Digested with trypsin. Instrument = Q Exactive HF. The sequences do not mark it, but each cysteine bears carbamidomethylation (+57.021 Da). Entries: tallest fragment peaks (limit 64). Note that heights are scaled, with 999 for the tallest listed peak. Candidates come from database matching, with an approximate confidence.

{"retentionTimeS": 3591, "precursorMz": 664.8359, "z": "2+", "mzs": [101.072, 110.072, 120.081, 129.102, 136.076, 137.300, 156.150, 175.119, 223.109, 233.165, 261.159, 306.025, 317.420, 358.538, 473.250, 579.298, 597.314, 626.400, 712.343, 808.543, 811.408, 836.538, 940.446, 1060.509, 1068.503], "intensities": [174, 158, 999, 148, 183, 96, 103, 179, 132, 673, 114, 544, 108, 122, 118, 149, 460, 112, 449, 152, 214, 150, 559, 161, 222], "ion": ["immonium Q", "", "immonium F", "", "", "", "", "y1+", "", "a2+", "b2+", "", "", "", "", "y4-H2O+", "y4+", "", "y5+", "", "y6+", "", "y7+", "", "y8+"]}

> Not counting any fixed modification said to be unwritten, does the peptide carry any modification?
None to report.

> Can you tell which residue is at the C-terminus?
Arginine, R.

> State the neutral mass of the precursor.
1327.657 Da, calculated as (m/z − 1.00728) × 2.

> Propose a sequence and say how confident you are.
FLQEVDFFQR
P(correct): 0.99

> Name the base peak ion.
Ion: immonium F. m/z: 120.081. Corresponds to the immonium ion of phenylalanine.

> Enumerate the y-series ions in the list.
y1, y4, y5, y6, y7 and y8.

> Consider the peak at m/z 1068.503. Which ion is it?
m/z 1068.503 represents y8+, namely the last 8 residues (QEVDFFQR), charge 1+.

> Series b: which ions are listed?
b2.